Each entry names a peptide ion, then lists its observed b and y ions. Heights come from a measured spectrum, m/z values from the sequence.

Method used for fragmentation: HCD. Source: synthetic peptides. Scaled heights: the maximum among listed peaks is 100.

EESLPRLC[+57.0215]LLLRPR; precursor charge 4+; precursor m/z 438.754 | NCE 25
175.119 1 y1
259.092 1 b2
271.182 1 y4++
272.172 1 y2
327.724 1 y5++
384.266 1 y6++
399.585 2 y9+++
431.936 100 y10+++
464.281 1 y7++
469.631 8 y11+++
498.641 44 y12+++
520.823 1 y8++
541.357 1 y4
541.656 4 y13+++
647.400 1 y10++

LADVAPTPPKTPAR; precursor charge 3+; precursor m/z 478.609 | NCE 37
175.119 5 y1
185.128 16 b2
246.156 1 y2
286.679 1 y5++
300.155 13 b3
335.206 17 y6++
343.209 7 y3
383.732 100 y7++
399.224 1 b4
434.256 4 y8++
444.257 7 y4
470.261 1 b5
482.782 6 y9++
518.301 10 y10++
567.314 1 b6
567.835 1 y11++
572.352 6 y5
625.349 2 y12++
660.867 1 y13++
669.404 29 y6
766.457 37 y7
867.505 7 y8
964.557 30 y9
1035.595 4 y10
1134.663 1 y11

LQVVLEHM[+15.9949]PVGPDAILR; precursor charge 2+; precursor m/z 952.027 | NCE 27
175.119 10 y1
242.150 20 b2
288.203 5 y2
341.218 25 b3
401.287 2 y3
440.287 14 b4
472.324 26 y4
553.371 7 b5
611.324 12 y11++
675.845 3 y12++
682.413 12 b6
684.404 7 y6
732.387 13 y13++
741.425 20 y7
751.887 2 b14++
781.922 19 y14++
819.472 24 b7
831.456 16 y15++
840.494 2 y8
895.485 5 y16++
937.547 100 y9
966.508 44 b8
1063.560 1 b9
1084.582 22 y10
1162.629 9 b10
1219.650 3 b11
1221.641 25 y11
1350.683 15 y12
1431.730 8 b13
1463.767 11 y13
1502.767 1 b14
1562.836 4 y14
1615.851 1 b15
1661.904 3 y15
1728.935 4 b16

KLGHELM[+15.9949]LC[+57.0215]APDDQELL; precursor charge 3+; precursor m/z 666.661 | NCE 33
132.102 98 y1
242.186 7 b2
245.186 100 y2
299.208 6 b3
413.218 14 b7++
436.267 10 b4
469.760 15 b8++
549.775 40 b9++
565.309 10 b5
585.294 69 b10++
678.393 16 b6
691.334 24 b12++
748.847 40 b13++
812.877 29 b14++
825.429 14 b7
877.398 38 b15++
878.898 7 y15++
938.513 21 b8
1098.543 21 b9
1169.581 56 b10

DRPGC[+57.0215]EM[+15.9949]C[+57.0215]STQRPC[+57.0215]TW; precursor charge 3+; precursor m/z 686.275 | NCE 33
205.097 61 y1
272.135 100 b2
293.624 5 b5++
306.145 43 y2
358.145 22 b6++
426.210 10 b4
431.663 42 b7++
466.175 18 y3
511.678 12 b8++
555.194 4 b9++
563.228 32 y4
586.240 30 b5
715.283 75 b6
719.329 39 y5
747.798 49 b12++
847.388 46 y6
862.318 47 b7
876.339 32 b14++
893.344 12 y14++
926.863 24 b15++
948.436 63 y7
1022.349 6 b8
1035.468 31 y8
1195.498 18 y9

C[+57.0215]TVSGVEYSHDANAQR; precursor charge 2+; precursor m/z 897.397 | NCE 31
175.119 10 y1
262.086 36 b2
361.154 18 b3
559.295 42 y5
673.808 20 y12++
674.322 45 y6
717.324 61 y13++
766.858 33 y14++
811.381 47 y7
817.382 12 y15++
896.382 13 b8
898.413 70 y8
1061.476 76 y9
1190.518 100 y10
1289.587 33 y11
1346.608 44 y12
1433.640 62 y13

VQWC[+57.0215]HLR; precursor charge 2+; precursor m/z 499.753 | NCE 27
175.119 6 y1
228.134 36 b2
288.203 5 y2
293.150 1 y4++
386.190 15 y5++
414.214 2 b3
425.262 9 y3
450.219 18 y6++
574.244 1 b4
585.293 22 y4
711.303 2 b5
771.372 100 y5
824.387 2 b6
899.430 5 y6

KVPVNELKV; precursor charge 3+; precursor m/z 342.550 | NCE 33
118.086 14 y1
180.136 1 y3++
212.650 1 b4++
228.171 46 b2
246.181 100 y2
325.223 69 b3
359.265 23 y3
424.292 16 b4
488.308 8 y4
538.335 2 b5
602.351 8 y5

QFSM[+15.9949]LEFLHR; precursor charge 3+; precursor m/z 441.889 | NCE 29
156.593 8 y2++
175.119 31 y1
213.135 6 y3++
276.134 3 b2
286.669 17 y4++
312.178 55 y2
351.190 6 y5++
363.166 2 b3
407.732 18 y6++
425.262 51 y3
481.250 11 y7++
510.202 6 b4
524.766 16 y8++
572.330 100 y4
623.286 1 b5
701.373 47 y5
752.328 1 b6
814.457 33 y6
961.492 1 y7